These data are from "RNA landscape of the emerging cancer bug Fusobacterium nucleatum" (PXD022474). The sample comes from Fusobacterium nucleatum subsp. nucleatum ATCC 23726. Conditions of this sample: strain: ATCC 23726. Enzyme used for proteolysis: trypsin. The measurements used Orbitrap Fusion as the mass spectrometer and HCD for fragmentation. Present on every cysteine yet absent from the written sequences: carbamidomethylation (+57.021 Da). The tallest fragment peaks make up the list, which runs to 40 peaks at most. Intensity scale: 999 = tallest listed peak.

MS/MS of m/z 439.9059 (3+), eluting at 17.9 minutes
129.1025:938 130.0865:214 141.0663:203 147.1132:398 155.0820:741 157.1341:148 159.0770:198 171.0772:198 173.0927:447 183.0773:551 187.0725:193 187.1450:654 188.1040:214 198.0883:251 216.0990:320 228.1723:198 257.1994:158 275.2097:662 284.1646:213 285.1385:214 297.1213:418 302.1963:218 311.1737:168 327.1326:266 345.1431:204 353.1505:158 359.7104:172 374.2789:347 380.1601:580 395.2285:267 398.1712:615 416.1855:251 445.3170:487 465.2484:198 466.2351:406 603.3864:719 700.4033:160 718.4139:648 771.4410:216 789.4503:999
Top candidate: EANTIADGTAVKK
Match confidence: 99%
Mods: none | Calculated mass: 1316.6936 Da | Precursor mass error: +1.7 ppm | Backbone bonds with an ion: 8 of 12 | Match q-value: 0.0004 | Order taken from the database: E1-T4, G8-T9
Ions assigned: 129.1025 = y1-H2O, 130.0865 = y1-NH3, 141.0663 = GT-H2O internal, 147.1132 = y1, 159.0770 = GT internal, 173.0927 = a2, 183.0773 = b2-H2O, 187.0725 = AD internal, 188.1040 = NT-CO internal, 198.0883 = NT-H2O internal, 216.0990 = NT internal, 228.1723 = VK internal, 257.1994 = y2-H2O, 275.2097 = y2, 297.1213 = b3-H2O, 302.1963 = y6++, 345.1431 = ADGT internal, 359.7104 = y7++, 374.2789 = y3, 395.2285 = y8++, 398.1712 = b4-H2O, 416.1855 = b4, 445.3170 = y4, 603.3864 = y6, 700.4033 = y7-H2O, 718.4139 = y7, 771.4410 = y8-H2O, 789.4503 = y8